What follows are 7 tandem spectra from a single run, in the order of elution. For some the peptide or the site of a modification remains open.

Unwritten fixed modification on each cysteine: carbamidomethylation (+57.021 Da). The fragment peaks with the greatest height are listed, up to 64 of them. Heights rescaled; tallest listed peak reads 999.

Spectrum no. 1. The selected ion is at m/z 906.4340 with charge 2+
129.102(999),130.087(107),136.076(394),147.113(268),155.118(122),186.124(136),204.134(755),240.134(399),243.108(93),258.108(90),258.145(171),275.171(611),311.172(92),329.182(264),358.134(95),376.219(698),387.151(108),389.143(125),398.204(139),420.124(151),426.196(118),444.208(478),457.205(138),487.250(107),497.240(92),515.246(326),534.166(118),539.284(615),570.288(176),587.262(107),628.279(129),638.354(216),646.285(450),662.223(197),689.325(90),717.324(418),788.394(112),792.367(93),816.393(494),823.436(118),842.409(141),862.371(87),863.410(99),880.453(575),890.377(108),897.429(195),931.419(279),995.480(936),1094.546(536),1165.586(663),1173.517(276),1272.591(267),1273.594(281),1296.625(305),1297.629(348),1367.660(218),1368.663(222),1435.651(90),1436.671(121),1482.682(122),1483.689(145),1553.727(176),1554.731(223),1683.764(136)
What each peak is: y1 at 147.113; y2 at 204.134; y3 at 275.171; y4 at 376.219; y5 at 539.284; y6 at 638.354; y8 at 823.436; y9 at 880.453; y10 at 995.480; y11 at 1094.546; y12 at 1165.586; y13 at 1296.625; y14 at 1367.660; y15 at 1482.682; y16 at 1553.727; b2 at 258.145; b3 at 329.182; b4 at 444.208; b5 at 515.246; b6 at 646.285; b7 at 717.324; b8 at 816.393; b9 at 931.419; b12 at 1173.517; b12 2+ at 587.262; b13 at 1272.591; b14 at 1435.651; y1-H2O at 129.102; y1-NH3 at 130.087; y2-H2O at 186.124; b2-H2O at 240.134; b3-H2O at 311.172; b4-H2O at 426.196; b5-H2O at 497.240; b6-H2O at 628.279; b9-H2O 2+ at 457.205; a5 at 487.250; a7 at 689.325; a8 at 788.394; parent-NH3 2+ at 897.429; int GGQ at 243.108; int ADA at 258.108; int DGGQ at 358.134; int EADA at 387.151; immonium Y at 136.076; b13 isotope at 1273.594; y13 isotope at 1297.629; y14 isotope at 1368.663; y15 isotope at 1483.689; y16 isotope at 1554.731
Peptide: KEADAMAVDGGQVYTAGK as its M+1 isotope
Estimated probability: 99%
Theoretical neutral mass: 1809.8567 Da

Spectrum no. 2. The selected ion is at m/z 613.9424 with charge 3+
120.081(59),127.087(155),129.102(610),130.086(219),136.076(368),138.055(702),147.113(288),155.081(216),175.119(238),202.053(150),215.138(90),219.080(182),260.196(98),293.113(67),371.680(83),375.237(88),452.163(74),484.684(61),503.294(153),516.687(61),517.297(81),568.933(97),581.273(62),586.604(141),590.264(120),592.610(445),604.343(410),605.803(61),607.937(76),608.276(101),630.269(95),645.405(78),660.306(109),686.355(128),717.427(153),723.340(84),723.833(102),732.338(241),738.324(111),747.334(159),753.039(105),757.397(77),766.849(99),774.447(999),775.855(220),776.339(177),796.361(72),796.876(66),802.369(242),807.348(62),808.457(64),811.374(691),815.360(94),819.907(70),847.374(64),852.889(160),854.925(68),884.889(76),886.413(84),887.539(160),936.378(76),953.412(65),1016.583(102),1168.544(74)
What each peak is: y1 at 147.113; y2 at 260.196; y4 at 517.297; y6 at 808.457; y11 2+ at 732.338; y12 2+ at 775.855; y13 2+ at 811.374; y14 2+ at 884.889; y14 3+ at 590.264; b2 at 219.080; y1-H2O at 129.102; y1-NH3 at 130.086; y11-H2O 2+ at 723.340; y11-NH3 2+ at 723.833; y12-H2O 2+ at 766.849; y13-H2O 2+ at 802.369; y14-CH4SO 2+ at 852.889; b2-CH4SO at 155.081; parent-CH4SO 3+ at 592.610; parent-H2O 3+ at 607.937; immonium Y at 136.076; parent-H2O 3+ isotope at 608.276
Peptide: AM[Oxidation]ASPYVEEYKEQLK + a calcium ion in place of two protons (+37.947 Da) (site open)
Estimated probability: 90%

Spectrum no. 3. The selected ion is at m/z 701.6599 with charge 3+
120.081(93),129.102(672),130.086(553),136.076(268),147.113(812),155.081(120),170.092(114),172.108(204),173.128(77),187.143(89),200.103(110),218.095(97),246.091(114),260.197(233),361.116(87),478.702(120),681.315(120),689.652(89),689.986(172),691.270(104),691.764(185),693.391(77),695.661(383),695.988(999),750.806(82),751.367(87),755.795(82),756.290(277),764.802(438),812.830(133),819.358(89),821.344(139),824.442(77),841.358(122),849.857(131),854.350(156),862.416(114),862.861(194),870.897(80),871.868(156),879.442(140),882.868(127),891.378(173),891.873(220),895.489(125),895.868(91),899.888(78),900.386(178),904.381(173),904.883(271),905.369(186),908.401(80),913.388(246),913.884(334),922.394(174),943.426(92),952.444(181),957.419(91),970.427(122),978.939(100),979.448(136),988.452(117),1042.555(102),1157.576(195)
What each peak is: -
Peptide: not identified

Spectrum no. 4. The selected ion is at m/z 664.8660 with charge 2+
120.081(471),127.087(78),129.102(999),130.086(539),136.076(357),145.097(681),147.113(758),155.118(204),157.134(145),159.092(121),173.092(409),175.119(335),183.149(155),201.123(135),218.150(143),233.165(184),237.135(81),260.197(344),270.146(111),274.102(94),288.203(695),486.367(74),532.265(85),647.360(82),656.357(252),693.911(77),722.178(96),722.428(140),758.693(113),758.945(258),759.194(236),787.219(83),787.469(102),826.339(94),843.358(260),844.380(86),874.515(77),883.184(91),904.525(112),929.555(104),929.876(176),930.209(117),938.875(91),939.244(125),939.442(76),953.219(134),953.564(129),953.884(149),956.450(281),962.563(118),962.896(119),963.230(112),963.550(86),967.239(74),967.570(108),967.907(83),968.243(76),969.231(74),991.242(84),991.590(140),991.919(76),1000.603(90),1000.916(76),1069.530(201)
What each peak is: y1 at 147.113; y2 at 260.197; y4 at 486.367; b1 at 155.118; b2 at 270.146; b7 at 843.358; b8 at 956.450; b9 at 1069.530; y1-H2O at 129.102; y1-NH3 at 130.086; b7-NH3 at 826.339; parent-NH3 2+ at 656.357
Peptide: [Delta:H(2)C(2)]-KDQQMADLILK
Estimated probability: 45%

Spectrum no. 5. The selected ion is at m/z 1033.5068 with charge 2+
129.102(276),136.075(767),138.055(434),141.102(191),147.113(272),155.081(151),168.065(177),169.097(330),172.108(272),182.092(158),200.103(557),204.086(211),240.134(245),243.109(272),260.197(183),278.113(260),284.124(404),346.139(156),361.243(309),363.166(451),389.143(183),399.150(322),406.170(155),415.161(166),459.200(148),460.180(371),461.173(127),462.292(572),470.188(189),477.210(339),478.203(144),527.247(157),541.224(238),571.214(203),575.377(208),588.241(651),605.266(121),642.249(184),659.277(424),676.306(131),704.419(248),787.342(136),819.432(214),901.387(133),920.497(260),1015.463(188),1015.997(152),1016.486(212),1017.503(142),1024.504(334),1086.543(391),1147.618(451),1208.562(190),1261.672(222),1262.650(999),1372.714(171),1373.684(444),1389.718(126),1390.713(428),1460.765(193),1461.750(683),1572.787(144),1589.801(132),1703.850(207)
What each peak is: y1 at 147.113; y2 at 260.197; y3 at 361.243; y4 at 462.292; y5 at 575.377; y6 at 704.419; y8 at 920.497; y10 at 1147.618; y11 at 1262.650; y12 at 1390.713; y13 at 1461.750; y14 at 1589.801; y15 at 1703.850; b2 at 200.103; b3 at 363.166; b4 at 477.210; b5 at 605.266; b6 at 676.306; y1-H2O at 129.102; y9-NH3 at 1017.503; y12-NH3 at 1373.684; y14-NH3 at 1572.787; b2-H2O at 182.092; b3-NH3 at 346.139; b4-H2O at 459.200; b4-NH3 at 460.180; b5-NH3 at 588.241; b6-NH3 at 659.277; b7-NH3 at 787.342; b8-H2O at 901.387; a2 at 172.108; parent-H2O 2+ at 1024.504; int NQ at 243.109; int YN at 278.113; int YNQ at 406.170; immonium Y at 136.075
Peptide: QAYNQAQN[Deamidated]INTDEITTLK
Estimated probability: 95%
Theoretical neutral mass: 2064.9964 Da

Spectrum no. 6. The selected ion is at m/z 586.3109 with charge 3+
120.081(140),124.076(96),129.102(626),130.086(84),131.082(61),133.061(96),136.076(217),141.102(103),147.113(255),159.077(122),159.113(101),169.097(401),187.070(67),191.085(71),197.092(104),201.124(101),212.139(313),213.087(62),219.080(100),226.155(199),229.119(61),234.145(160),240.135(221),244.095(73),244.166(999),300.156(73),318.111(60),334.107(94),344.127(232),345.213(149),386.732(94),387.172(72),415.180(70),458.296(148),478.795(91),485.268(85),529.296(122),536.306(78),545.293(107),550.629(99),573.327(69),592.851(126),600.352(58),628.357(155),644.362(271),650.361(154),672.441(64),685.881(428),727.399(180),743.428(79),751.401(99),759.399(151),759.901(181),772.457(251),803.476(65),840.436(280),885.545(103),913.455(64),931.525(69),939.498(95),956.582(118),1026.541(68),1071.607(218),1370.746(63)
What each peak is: y1 at 147.113; y2 at 244.166; y3 at 345.213; y4 at 458.296; y5 at 573.327; y6 at 644.362; y7 at 772.457; y7 2+ at 386.732; y8 at 885.545; y9 at 956.582; y9 2+ at 478.795; y10 at 1071.607; y10 2+ at 536.306; y11 2+ at 592.851; y12 2+ at 650.361; y13 at 1370.746; y13 2+ at 685.881; y14 2+ at 759.399; b3 at 240.135; b4 at 387.172; y1-H2O at 129.102; y1-NH3 at 130.086; y2-H2O at 226.155; y14-CH4SO 2+ at 727.399; a3 at 212.139; int S[Dehydrated]V-CO at 141.102; int AD-CO at 159.077; int S[Dehydrated]V at 169.097; int AD at 187.070; int M[Oxidation]A-CO at 191.085; int DI-CO at 201.124; int M[Oxidation]A at 219.080; int DI at 229.119; int ADI at 300.156; int M[Oxidation]AD at 334.107; int ADID at 415.180; y14 2+ isotope at 759.901
Peptide: AS[Dehydrated]VM[Oxidation]ADIDALKADITPK
Estimated probability: 70%

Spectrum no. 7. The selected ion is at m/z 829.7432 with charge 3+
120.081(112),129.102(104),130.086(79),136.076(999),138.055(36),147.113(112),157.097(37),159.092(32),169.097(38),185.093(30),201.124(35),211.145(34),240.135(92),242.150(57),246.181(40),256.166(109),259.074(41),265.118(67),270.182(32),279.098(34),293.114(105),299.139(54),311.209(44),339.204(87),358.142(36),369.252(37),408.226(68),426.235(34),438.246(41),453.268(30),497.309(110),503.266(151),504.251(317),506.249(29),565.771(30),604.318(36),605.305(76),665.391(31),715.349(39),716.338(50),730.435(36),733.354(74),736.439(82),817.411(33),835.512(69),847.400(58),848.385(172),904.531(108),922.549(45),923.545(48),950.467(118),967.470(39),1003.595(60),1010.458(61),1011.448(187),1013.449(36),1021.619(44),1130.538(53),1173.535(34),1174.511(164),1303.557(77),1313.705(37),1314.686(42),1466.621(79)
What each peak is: y1 at 147.113; y2 at 246.181; y4 at 503.266; y5 at 604.318; y6 at 733.354; y7 at 848.385; y8 at 1011.448; y9 at 1174.511; y10 at 1303.557; y11 at 1466.621; b2 at 157.097; b3 at 256.166; b4 at 369.252; b5 at 497.309; b7 at 665.391; b8 at 736.439; b9 at 835.512; b10 at 922.549; b11 at 1021.619; b13 at 1313.705; y1-NH3 at 130.086; y6-H2O at 715.349; y6-NH3 at 716.338; b10-H2O at 904.531; b11-H2O at 1003.595; a2 at 129.102; int PA at 169.097; int PAA at 240.135; int LQ at 242.150; int YE-CO at 265.118; int GVL at 270.182; int YD at 279.098; int YE at 293.114; int LQP at 339.204; int PAAVS at 426.235; immonium Y at 136.076; b10 isotope at 923.545
Peptide: VGVLQPAAVSVYEYYDQ[Deamidated]TPCVK
Estimated probability: 85%
Theoretical neutral mass: 2486.2039 Da

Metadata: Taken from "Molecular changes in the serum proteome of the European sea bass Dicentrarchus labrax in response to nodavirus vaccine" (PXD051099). The origin of the sample is Dicentrarchus labrax. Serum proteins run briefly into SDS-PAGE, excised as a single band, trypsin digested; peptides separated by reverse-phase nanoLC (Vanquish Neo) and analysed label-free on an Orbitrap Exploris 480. Sample details: material: blood serum. Enzyme: trypsin. Measurements were performed with Orbitrap Exploris 480 as the instrument.